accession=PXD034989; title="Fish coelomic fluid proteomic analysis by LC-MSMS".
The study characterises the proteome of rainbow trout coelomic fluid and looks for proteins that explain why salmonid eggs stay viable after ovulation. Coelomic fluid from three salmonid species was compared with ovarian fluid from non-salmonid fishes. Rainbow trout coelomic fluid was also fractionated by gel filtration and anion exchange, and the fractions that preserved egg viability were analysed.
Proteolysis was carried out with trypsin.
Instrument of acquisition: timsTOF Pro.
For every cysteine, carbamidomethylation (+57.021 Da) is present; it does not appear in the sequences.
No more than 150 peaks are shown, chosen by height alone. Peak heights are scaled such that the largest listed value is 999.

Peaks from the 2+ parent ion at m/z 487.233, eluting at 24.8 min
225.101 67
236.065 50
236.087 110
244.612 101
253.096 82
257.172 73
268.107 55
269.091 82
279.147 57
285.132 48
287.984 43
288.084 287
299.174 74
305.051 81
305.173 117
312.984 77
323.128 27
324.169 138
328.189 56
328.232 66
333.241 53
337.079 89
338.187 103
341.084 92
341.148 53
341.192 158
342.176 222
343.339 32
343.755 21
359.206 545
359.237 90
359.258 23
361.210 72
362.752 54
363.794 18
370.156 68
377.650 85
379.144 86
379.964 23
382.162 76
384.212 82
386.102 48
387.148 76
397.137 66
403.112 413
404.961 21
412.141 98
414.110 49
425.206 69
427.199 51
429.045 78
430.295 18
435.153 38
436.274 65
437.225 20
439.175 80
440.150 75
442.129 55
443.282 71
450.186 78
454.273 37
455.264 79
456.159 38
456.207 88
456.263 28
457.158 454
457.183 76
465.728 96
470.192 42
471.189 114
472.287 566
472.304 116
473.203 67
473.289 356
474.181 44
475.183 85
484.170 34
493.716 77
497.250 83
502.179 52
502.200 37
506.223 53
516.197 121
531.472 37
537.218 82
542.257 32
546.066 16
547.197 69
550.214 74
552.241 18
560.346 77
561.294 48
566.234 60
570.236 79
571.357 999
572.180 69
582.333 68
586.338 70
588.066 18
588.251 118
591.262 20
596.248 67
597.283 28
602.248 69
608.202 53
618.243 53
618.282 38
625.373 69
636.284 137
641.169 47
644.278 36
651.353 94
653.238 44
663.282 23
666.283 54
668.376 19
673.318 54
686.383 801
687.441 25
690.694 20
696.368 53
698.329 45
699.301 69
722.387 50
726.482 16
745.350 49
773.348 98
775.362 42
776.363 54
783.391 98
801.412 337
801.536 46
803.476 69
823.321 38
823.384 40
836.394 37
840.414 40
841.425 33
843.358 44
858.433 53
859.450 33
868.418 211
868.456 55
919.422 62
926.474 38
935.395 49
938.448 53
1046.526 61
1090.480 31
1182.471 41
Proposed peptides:
  DGDDVIPSR (very strong, 99%)
Modified residues: none; Calculated monoisotopic mass: 972.4512 Da; Intensity explained: 39%; Protein match: Properdin (LOC116055155, A0A8C9YNH6); Measured neutral mass: 972.451 Da
Assigned peaks:
359.206,y3
472.287,y4
571.357,y5
686.383,y6
801.412,y7
858.433,y8
288.084,b3
403.112,b4
502.179,b5
341.192,y3-H2O
342.176,y3-NH3
454.273,y4-H2O
455.264,y4-NH3
668.376,y6-H2O
840.414,y8-H2O
484.170,b5-H2O
474.181,a5
328.189,internal-DVI
387.148,internal-GDDV
456.263,y4-NH3 M+1
473.289,y4 M+1
841.425,y8-H2O M+1